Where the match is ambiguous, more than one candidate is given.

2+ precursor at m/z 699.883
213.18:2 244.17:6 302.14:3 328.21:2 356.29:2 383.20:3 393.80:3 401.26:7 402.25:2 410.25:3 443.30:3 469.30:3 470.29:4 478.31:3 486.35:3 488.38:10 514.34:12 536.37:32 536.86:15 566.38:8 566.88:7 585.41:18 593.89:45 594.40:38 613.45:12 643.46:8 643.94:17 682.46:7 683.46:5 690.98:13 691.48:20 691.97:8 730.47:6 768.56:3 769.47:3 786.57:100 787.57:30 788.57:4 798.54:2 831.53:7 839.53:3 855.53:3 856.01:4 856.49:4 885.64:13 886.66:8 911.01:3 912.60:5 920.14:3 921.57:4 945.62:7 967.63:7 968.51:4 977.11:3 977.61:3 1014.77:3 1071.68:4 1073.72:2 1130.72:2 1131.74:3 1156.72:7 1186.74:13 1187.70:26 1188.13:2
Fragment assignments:
b2 213.18
b3 328.21
y7^2 393.80
a5 486.35
b5 514.34
y10^2 536.37
y11^2 593.89
b6 613.45
y12^2 643.46
a7 682.46
parent-18^2 690.98
y7-18 768.56
y7 786.57
y7 13C 787.57
b8 839.53
y8 885.64
y8 13C 886.66
y9 1014.77
y10 1071.68
y11 1186.74
Assignment: IVN[+0.9840]GEVPESLRGK
Reliability: 99%
Modified residues: deamidation on N3 | Molecular formula: C60H103N17O21 | Calculated monoisotopic mass: 1397.7514 Da | Matched intensity: 52% | Protein match: Chaperone protein ClpB (clpB, A0A1E7YLA4) | Taxon: Acidithiobacillus caldus | Residues the ladder does not order: P7-E8, S9-K13

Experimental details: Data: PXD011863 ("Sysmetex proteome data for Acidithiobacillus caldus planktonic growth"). Derived from Acidithiobacillus caldus. The sample: material: planktonic cells. The protease used was trypsin. Spectra from LTQ Orbitrap Elite. Fragment tolerance: 0.5 m/z.